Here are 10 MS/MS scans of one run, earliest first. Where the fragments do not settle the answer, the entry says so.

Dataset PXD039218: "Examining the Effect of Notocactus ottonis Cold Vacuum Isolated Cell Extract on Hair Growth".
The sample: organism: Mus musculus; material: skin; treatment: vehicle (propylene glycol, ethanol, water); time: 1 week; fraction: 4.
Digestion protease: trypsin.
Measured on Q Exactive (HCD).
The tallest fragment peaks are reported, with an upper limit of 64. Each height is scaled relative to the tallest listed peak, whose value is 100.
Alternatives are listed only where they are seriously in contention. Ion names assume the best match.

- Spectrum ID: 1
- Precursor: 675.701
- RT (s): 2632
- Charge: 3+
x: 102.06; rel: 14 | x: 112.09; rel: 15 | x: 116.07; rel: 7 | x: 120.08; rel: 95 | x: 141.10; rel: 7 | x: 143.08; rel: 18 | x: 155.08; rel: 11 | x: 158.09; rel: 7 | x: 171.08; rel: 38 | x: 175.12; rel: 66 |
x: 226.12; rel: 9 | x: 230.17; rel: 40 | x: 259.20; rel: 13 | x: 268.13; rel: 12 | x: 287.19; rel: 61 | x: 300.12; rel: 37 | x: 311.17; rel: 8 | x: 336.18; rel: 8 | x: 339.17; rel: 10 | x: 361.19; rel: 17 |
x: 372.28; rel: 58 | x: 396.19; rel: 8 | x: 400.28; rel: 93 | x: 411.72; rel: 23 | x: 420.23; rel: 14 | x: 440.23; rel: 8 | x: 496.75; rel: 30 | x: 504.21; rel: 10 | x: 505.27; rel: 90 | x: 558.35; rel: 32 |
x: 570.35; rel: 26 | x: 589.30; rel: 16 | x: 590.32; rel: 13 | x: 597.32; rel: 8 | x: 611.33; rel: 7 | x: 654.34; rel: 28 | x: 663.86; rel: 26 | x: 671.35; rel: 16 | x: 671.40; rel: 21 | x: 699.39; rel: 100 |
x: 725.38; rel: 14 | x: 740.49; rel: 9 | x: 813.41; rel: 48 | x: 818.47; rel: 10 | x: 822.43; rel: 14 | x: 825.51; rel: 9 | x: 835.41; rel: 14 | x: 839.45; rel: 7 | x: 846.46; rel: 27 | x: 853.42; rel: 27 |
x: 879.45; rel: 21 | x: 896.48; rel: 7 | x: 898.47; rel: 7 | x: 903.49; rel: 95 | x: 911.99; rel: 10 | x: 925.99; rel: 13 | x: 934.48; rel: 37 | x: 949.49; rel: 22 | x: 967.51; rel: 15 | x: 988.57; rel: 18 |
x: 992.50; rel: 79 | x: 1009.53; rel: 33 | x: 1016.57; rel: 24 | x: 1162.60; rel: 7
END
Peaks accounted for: 102.06 Imm-E, 112.09 Imm-R-NH3, 120.08 Imm-F, 143.08 internal P(ox)G-CO, 155.08 internal GP, 158.09 y1-NH3, 171.08 internal P(ox)G, 175.12 y1, 226.12 internal GPA, 230.17 tag ion, 259.20 a1, 268.13 internal P(ox)GP, 287.19 b1, 300.12 internal P(ox)GE, 336.18 y6++, 339.17 internal P(ox)GPA, 361.19 y3, 372.28 a2, 396.19 internal P(ox)GPAG, 400.28 b2, 411.72 y8-NH3++, 420.23 y8++, 440.23 y9-NH3++, 496.75 y10-NH3++, 504.21 internal P(ox)GEFG, 505.27 y10++, 570.35 b4, 590.32 y12++, 597.32 y5-NH3, 654.34 y6-NH3, 663.86 y13++, 671.40 a5, 699.39 b5, 725.38 y7-NH3, 813.41 y16++, 818.47 a6, 822.43 y8-NH3, 839.45 y8, 846.46 b6, 879.45 y9-NH3, 896.48 y9, 903.49 b7, 925.99 b17++, 988.57 a8, 992.50 y10-NH3, 1009.53 y10, 1016.57 b8, 1162.60 y12-NH3
Leading candidate: (tmt)-GLP(ox)GEFGLP(ox)GPAGPRGER (confidence 0.75)

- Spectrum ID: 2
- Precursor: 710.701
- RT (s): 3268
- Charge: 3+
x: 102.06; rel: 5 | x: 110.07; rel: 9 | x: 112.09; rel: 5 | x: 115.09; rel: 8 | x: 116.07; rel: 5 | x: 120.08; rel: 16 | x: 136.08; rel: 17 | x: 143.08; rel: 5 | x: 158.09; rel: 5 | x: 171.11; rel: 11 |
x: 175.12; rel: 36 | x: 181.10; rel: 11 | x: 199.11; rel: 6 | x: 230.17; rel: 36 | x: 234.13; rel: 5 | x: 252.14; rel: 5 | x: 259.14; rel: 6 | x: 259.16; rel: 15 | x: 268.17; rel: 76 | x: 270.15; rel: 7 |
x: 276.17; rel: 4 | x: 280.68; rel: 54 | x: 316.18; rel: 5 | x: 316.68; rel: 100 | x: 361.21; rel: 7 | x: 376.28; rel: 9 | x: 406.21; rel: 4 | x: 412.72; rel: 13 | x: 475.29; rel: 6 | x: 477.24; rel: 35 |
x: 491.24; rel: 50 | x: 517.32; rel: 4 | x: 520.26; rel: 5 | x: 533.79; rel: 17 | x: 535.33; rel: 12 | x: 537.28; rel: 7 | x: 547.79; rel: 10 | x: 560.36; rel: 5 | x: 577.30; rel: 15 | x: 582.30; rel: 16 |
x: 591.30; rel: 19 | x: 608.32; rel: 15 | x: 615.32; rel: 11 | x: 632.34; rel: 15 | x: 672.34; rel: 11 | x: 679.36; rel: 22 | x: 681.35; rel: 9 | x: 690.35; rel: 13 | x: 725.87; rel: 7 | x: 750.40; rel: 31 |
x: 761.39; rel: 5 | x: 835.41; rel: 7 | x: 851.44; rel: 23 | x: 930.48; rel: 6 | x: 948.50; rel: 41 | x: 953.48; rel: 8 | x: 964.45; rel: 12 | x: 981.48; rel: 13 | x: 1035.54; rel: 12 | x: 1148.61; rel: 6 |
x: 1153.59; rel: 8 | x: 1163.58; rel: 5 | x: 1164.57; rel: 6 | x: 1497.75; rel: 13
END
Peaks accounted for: 102.06 Imm-E, 112.09 Imm-R-NH3, 115.09 internal AA-CO, 120.08 Imm-F, 136.08 Imm-Y, 143.08 internal AA, 158.09 y1-NH3, 171.11 internal PT-CO, 175.12 y1, 181.10 internal PT-H2O, 199.11 internal PT, 230.17 tag ion, 252.14 internal PTA-H2O, 259.14 y2-NH3, 259.16 b2++, 270.15 internal PTA, 276.17 y2, 316.68 b3++, 361.21 b1, 406.21 y3-NH3, 491.24 b6++, 517.32 b2, 520.26 y4-NH3, 537.28 y4, 547.79 b7++, 582.30 b8-H2O++, 591.30 b8++, 608.32 y5, 615.32 b3-NH3, 632.34 b3, 672.34 b4-NH3, 679.36 y6, 681.35 b10-H2O++, 690.35 b10++, 725.87 b11++, 750.40 y7, 761.39 b12++, 835.41 b5-NH3, 851.44 y8, 930.48 y9-H2O, 948.50 y9, 953.48 a6, 964.45 b6-NH3, 981.48 b6, 1035.54 y10, 1148.61 y11, 1163.58 b8-H2O, 1164.57 b8-NH3, 1497.75 y14
Leading candidate: (tmt)-MRN(deam)GYELSPTAAANFTR picked at isotope +1 (confidence 0.90)
Intensity explained: 72%
Cleavages seen: 13 of 16

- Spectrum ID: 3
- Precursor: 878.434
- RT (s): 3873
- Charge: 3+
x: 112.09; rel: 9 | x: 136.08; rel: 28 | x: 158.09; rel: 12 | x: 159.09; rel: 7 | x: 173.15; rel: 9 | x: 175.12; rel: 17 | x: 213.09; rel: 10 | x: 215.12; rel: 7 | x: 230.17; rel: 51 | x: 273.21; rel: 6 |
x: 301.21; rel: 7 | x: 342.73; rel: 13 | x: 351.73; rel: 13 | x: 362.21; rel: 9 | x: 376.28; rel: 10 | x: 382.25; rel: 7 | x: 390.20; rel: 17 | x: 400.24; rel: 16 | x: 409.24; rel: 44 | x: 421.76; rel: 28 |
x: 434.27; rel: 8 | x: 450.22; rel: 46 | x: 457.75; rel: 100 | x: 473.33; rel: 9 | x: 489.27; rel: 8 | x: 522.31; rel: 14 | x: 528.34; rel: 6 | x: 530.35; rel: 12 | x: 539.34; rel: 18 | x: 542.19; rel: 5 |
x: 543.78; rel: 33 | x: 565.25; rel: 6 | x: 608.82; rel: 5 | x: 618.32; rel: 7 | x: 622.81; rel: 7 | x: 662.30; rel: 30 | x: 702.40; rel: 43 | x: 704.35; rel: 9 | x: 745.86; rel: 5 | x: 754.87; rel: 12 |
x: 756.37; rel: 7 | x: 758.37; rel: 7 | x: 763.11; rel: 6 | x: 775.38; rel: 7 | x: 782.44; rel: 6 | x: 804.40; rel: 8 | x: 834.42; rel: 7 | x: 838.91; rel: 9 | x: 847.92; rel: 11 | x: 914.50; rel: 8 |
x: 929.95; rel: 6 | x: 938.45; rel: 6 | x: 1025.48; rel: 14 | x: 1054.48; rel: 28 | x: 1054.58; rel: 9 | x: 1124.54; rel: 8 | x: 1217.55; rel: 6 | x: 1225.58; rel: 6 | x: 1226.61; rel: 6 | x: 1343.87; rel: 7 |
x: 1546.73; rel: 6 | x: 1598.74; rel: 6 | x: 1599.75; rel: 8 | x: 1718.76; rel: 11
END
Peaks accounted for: 112.09 Imm-R-NH3, 136.08 Imm-Y, 158.09 y1-NH3, 175.12 y1, 213.09 internal PD, 215.12 y2-NH3, 230.17 tag ion, 273.21 a1, 301.21 b1, 342.73 b4++, 400.24 b5++, 450.22 y4, 457.75 b6++, 528.34 b3, 543.78 b8++, 565.25 y5, 622.81 b10++, 662.30 y6, 704.35 b11++, 745.86 b12-H2O++, 754.87 b12++, 775.38 y7, 782.44 b5-NH3, 804.40 b13++, 838.91 b14-H2O++, 847.92 b14++, 914.50 b6, 938.45 y8, 1025.48 y9, 1124.54 y10, 1226.61 b10-H2O, 1546.73 y14
Leading candidate: (tmt)-ANIRDN(deam)GDGTYTVSYLPDMSGR picked at isotope +1 (confidence 0.90)
Intensity explained: 57%
Cleavages seen: 16 of 21

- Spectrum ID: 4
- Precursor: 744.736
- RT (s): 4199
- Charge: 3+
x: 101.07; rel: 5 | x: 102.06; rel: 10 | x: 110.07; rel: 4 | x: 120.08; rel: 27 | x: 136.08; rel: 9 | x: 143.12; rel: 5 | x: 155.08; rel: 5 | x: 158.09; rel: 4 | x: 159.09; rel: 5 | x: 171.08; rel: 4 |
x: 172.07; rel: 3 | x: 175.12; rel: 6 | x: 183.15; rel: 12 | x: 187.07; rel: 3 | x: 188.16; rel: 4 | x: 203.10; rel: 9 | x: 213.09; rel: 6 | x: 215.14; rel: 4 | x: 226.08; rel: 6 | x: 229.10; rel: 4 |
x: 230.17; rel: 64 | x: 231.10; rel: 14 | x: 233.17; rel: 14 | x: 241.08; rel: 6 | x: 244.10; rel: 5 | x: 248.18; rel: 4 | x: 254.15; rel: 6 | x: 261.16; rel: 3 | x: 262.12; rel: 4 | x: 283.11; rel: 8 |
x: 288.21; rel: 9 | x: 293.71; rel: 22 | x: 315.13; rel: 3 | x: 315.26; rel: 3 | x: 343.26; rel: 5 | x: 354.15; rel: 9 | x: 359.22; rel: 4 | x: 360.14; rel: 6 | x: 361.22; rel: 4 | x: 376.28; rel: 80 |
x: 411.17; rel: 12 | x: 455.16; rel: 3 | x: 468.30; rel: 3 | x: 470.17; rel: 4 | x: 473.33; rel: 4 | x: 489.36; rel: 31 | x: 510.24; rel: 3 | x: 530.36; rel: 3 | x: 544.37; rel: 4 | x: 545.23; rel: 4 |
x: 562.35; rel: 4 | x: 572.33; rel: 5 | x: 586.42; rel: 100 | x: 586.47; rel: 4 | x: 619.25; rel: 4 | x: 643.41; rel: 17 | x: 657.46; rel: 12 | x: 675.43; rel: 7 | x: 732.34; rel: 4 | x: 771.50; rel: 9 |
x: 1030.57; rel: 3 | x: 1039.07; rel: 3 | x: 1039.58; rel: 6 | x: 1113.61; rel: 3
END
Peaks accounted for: 102.06 Imm-E, 120.08 Imm-F, 172.07 internal NG, 187.07 internal AD, 203.10 internal TE-CO, 213.09 internal TE-H2O, 215.14 internal IT, 226.08 internal EN-H2O, 229.10 internal NN, 230.17 tag ion, 231.10 internal TE, 233.17 a2, 244.10 internal EN, 261.16 b2, 262.12 internal FN, 293.71 y3++, 315.13 internal ENA, 360.14 internal TEE, 376.28 y1, 489.36 y2, 586.42 y3, 657.46 y4, 732.34 b7, 771.50 y5, 1113.61 y8-NH3
Leading candidate: IFNNGADLSGITEENAPLK(tmt) (confidence 0.90)
Intensity explained: 67%
Cleavages seen: 7 of 18

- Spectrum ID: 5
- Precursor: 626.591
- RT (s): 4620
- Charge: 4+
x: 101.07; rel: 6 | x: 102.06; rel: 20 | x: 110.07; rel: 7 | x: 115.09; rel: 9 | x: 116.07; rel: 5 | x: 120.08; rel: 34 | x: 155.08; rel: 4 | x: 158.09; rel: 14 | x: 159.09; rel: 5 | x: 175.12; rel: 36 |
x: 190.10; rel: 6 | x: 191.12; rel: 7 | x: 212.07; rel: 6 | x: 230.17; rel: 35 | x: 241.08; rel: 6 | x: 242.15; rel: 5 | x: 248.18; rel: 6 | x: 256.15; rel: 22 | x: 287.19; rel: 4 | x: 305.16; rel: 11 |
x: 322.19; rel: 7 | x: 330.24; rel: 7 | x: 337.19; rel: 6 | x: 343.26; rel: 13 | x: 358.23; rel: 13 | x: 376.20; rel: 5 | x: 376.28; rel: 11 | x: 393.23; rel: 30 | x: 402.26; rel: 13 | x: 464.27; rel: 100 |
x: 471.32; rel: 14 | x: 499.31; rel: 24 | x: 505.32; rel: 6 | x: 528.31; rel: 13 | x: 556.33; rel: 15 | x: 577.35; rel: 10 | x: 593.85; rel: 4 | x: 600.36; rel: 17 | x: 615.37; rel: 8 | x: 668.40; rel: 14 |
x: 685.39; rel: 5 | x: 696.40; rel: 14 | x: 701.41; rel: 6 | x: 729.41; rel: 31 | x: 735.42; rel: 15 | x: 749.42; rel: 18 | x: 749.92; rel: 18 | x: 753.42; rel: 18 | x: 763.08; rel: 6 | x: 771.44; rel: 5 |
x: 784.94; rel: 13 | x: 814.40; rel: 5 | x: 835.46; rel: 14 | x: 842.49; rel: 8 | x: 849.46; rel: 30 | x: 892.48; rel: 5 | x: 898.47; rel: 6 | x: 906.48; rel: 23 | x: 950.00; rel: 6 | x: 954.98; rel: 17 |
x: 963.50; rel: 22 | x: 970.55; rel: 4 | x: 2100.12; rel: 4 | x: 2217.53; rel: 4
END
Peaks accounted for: 101.07 Imm-Q, 102.06 Imm-E, 120.08 Imm-F, 158.09 y1-NH3, 175.12 y1, 230.17 tag ion, 242.15 internal IQ, 305.16 y2-NH3, 322.19 y2, 343.26 b1, 376.20 y3-NH3, 393.23 y3, 464.27 y4, 471.32 b2, 577.35 y5, 600.36 b3, 701.41 a4, 729.41 b4, 749.42 b10++, 749.92 b10++ iso1, 784.94 b11++, 842.49 b5, 849.46 b12++, 906.48 b13++, 954.98 b14-NH3++, 963.50 b14++, 970.55 b6
Leading candidate: (tmt)-LQEEIQLREEAENNLAAFR picked at isotope +1 (confidence 0.99)
Intensity explained: 63%
Cleavages seen: 15 of 18

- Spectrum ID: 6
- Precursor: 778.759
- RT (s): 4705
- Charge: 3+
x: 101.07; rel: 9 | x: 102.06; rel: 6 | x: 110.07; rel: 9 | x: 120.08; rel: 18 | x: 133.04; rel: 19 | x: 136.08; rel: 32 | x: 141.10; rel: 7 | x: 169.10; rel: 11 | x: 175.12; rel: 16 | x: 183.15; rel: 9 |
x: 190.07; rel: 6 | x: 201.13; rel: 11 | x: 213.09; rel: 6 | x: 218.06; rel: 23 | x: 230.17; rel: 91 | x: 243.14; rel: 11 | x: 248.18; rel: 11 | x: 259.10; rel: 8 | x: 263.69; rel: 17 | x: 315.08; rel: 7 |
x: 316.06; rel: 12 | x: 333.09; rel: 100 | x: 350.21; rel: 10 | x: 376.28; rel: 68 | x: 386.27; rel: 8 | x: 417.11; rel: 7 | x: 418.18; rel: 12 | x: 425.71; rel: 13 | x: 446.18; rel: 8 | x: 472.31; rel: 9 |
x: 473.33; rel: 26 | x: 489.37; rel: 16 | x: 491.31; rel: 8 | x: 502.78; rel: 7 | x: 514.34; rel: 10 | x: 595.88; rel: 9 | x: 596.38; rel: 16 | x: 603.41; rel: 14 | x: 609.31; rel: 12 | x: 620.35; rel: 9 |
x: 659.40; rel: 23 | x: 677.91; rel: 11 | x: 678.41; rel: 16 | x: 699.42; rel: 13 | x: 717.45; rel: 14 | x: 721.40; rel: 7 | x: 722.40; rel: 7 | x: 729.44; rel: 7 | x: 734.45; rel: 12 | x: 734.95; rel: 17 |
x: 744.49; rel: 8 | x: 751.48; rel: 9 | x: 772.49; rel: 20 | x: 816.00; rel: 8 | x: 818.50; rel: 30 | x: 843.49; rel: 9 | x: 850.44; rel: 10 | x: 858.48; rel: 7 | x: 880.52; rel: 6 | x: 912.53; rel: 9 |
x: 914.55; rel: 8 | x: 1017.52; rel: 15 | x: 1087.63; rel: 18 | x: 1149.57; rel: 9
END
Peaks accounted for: 102.06 Imm-E, 133.04 a1, 190.07 a2, 218.06 b2, 230.17 tag ion, 315.08 b3-H2O, 333.09 b3, 376.28 y1, 418.18 a4, 446.18 b4, 489.37 y2, 603.41 y3, 717.45 y4, 729.44 internal EELK(tmt), 751.48 y9++, 816.00 y10++, 818.50 y5, 880.52 y11++
Leading candidate: C(cam)GDLEEELK(tmt)NVTNNLK(tmt) (confidence 0.99)
Intensity explained: 45%
Cleavages seen: 11 of 15

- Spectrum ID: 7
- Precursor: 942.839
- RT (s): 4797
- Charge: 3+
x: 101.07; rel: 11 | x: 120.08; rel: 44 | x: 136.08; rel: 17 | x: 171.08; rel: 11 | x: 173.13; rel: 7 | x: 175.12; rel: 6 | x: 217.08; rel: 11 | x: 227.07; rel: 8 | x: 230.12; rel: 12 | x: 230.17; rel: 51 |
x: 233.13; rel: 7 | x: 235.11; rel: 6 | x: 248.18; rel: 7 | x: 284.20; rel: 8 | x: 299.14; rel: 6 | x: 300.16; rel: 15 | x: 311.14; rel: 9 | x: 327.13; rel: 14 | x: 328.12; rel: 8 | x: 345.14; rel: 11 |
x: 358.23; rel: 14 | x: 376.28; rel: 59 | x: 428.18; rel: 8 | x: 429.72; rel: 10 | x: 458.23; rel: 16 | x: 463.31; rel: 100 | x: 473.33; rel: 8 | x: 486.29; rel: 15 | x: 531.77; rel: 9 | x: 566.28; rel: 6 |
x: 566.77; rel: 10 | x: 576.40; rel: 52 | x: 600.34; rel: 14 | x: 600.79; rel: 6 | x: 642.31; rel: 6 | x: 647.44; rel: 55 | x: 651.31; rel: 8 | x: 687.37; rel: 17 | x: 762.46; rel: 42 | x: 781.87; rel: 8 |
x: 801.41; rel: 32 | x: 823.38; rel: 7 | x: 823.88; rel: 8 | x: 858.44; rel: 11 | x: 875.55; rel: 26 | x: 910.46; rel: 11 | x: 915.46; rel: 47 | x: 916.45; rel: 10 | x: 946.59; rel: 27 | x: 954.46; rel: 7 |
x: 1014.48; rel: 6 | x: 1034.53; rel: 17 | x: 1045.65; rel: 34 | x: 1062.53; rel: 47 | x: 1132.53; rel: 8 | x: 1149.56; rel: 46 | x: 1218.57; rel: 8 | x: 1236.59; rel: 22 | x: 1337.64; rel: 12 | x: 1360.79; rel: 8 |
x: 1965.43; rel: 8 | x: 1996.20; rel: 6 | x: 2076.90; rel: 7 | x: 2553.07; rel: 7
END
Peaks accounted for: 101.07 Imm-Q, 120.08 Imm-F, 217.08 internal DT, 230.12 internal TQ, 230.17 tag ion, 235.11 internal FS, 284.20 internal VAL, 300.16 internal ALD, 327.13 internal TQD-H2O, 345.14 internal TQD, 358.23 b1, 376.28 y1, 463.31 y2, 486.29 b2, 576.40 y3, 600.34 b3, 647.44 y4, 687.37 b4, 762.46 y5, 801.41 b5, 858.44 b6, 875.55 y6, 915.46 b7, 946.59 y7, 1034.53 a8, 1045.65 y8, 1062.53 b8, 1132.53 b9-NH3, 1149.56 b9, 1218.57 b10-H2O, 1236.59 b10, 1337.64 b11, 1360.79 y11
Leading candidate: (tmt)-QQNSNGGFSSTQDTVVALDALSK(tmt) picked at isotope +1 (confidence 0.99)
Intensity explained: 78%
Cleavages seen: 20 of 22

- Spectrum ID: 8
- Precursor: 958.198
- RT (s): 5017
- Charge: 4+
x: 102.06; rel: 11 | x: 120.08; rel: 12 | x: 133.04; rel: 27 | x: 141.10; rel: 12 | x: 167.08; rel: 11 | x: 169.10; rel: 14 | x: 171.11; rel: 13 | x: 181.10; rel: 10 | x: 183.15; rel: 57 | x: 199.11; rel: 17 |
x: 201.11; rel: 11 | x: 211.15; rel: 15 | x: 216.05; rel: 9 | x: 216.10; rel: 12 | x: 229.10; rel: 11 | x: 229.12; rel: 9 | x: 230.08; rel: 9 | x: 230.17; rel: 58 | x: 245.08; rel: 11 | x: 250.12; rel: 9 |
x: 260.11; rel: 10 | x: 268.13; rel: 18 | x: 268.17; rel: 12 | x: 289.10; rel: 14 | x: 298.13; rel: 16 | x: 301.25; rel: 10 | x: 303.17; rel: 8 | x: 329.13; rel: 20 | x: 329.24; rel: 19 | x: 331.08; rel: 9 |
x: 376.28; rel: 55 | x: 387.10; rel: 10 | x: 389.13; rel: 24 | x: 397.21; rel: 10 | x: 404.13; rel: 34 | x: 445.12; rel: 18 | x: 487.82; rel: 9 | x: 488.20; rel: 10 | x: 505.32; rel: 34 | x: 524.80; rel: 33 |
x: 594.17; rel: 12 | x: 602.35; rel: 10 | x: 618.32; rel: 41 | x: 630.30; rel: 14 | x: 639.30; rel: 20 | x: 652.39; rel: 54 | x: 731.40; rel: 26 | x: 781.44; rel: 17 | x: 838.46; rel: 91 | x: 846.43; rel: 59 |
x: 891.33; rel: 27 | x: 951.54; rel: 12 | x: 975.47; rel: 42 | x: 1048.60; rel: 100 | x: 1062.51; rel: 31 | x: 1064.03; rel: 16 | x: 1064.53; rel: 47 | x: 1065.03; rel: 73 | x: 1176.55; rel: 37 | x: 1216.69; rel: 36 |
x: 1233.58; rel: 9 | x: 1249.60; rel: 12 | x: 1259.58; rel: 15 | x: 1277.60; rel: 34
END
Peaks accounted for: 102.06 Imm-E, 120.08 Imm-F, 133.04 Imm-C(cam), 141.10 internal PA-CO, 169.10 internal PA, 171.11 internal IG, 181.10 internal TP-H2O, 183.15 internal PI-CO, 199.11 internal TP, 201.11 internal PM-CO, 211.15 internal PI, 216.10 internal NT, 229.10 internal PM, 229.12 internal LD, 230.17 tag ion, 245.08 internal DE, 260.11 internal C(cam)V, 268.17 internal PIG, 289.10 internal C(cam)Q, 301.25 a1, 329.13 internal C(cam)PA, 329.24 b1, 376.28 y1, 389.13 internal PMC(cam), 397.21 internal PIGE, 404.13 internal C(cam)QD, 488.20 internal PMC(cam)V, 505.32 y2, 524.80 y7++, 618.32 b3, 652.39 y3, 731.40 b4, 781.44 y4, 838.46 y5, 846.43 b5, 951.54 y6, 975.47 b6, 1048.60 y7, 1062.51 b7, 1176.55 b8, 1216.69 y9, 1249.60 a9, 1259.58 b9-H2O, 1277.60 b9
Leading candidate: (tmt)-VC(cam)ELDESNTPMC(cam)VC(cam)QDPTSC(cam)PAPIGEFEK(tmt) picked at isotope +1 (confidence 0.98)
Intensity explained: 77%
Cleavages seen: 16 of 28

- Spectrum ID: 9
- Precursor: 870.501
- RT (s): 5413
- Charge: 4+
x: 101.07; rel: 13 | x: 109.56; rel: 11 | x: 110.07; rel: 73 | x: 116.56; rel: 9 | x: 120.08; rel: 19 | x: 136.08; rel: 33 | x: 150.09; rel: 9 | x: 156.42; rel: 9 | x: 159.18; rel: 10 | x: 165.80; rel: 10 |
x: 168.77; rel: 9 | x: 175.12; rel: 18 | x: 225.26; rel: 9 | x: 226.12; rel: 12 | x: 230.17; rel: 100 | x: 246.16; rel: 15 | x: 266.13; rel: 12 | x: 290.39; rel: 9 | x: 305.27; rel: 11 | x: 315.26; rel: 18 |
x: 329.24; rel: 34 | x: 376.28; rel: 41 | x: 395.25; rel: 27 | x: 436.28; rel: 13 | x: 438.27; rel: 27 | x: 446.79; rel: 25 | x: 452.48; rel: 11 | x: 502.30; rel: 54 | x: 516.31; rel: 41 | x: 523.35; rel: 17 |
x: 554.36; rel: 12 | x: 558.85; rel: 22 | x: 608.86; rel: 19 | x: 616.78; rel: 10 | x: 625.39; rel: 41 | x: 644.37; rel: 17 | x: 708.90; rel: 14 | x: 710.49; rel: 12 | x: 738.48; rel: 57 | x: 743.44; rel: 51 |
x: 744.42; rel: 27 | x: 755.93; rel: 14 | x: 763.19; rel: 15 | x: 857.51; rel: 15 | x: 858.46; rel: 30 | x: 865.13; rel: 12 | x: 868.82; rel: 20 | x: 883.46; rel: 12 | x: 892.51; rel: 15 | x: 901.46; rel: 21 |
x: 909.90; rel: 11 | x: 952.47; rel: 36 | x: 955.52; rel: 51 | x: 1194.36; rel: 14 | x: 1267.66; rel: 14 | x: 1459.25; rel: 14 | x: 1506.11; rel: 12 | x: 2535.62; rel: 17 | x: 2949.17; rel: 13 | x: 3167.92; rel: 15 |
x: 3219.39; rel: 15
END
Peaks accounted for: 101.07 Imm-Q, 110.07 Imm-H, 120.08 Imm-F, 136.08 Imm-Y, 226.12 internal PQ, 230.17 tag ion, 266.13 internal HQ, 329.24 b1, 376.28 y1, 438.27 b6++, 502.30 b7++, 523.35 y2, 554.36 b3, 558.85 b8++, 625.39 b4, 710.49 a5, 738.48 b5, 743.44 y4, 858.46 y5, 955.52 y6
Leading candidate: (tmt)-VPQAIHQLYLDSNK(tmt)IETIPN(deam)GYFK(tmt) picked at isotope +2 (confidence 0.90)
Intensity explained: 53%
Cleavages seen: 12 of 23

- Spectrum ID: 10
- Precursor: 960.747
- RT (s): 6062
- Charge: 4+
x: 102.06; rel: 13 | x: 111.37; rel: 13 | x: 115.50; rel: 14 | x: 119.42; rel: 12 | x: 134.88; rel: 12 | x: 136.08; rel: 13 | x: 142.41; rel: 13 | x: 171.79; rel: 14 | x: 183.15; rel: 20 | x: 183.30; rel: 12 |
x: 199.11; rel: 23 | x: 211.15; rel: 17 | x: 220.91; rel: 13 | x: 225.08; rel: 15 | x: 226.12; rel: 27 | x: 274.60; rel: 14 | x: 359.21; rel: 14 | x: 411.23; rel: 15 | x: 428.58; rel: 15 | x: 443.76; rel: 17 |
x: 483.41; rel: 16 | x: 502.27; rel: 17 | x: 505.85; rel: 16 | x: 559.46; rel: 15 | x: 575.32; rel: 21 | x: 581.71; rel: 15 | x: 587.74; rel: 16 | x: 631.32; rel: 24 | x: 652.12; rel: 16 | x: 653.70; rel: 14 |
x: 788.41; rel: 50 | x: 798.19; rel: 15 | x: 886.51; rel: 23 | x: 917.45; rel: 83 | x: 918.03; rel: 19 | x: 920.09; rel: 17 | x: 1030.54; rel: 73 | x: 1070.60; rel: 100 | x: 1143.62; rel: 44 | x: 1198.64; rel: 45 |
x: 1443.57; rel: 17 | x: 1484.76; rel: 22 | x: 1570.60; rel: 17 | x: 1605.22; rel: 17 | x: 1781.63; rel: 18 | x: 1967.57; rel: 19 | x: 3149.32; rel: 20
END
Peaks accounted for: 102.06 Imm-E, 136.08 Imm-Y, 183.15 internal LP-CO, 199.11 internal PT, 211.15 internal LP, 226.12 internal PQ, 359.21 b1, 443.76 y8++, 502.27 internal PLGYA, 575.32 y5, 631.32 internal PLGYAE, 788.41 b6, 886.51 y8, 917.45 b7, 1030.54 b8, 1070.60 y10, 1143.62 b9, 1198.64 y12, 1484.76 y16
Leading candidate: (tmt)-EGSLGDELLPLGYAEPEPQEGASAGAPSPTLELASR picked at isotope +2 (confidence 0.90)
Intensity explained: 60%
Cleavages seen: 10 of 35